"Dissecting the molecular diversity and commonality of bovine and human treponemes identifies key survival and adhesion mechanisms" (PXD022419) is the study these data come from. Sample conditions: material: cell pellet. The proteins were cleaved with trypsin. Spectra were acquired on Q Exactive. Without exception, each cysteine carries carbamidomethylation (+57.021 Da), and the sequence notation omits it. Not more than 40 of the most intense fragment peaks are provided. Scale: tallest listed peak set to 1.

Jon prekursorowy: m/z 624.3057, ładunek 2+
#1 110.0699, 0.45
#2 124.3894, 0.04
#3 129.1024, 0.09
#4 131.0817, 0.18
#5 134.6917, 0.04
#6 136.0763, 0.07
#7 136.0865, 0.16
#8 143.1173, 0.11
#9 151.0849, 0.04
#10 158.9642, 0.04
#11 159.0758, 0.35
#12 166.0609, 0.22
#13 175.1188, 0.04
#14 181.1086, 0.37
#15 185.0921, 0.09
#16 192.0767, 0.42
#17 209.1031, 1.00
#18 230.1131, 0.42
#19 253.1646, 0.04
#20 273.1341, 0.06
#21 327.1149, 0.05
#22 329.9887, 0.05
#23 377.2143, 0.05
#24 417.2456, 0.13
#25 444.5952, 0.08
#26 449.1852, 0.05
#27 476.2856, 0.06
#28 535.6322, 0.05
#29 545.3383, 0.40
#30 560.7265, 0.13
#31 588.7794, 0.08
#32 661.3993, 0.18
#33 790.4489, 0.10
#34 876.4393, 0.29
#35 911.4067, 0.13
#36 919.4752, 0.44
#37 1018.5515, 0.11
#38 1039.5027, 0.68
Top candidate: AHYESDLREK
Confidence: 0.90
Mods: none | Intensity explained: 47% | Protein: Trigger factor (tig, A0AAE6M8H5) | Residues: 413-422
Peak identities: 110.07 = Imm-H, 129.10 = y1-H2O, 136.08 = Imm-Y, 181.11 = a2, 209.10 = b2, 545.34 = y4, 588.78 = y9²⁺, 876.44 = y7, 1039.50 = y8
Likely interfering peptide: SAAVEEGKVTTR, 2+, precursor 624.33. Ions: 159.08 = b2, 175.12 = y1, 230.11 = b3, 377.21 = y3, 661.40 = y6, 919.48 = y8, 1018.55 = y9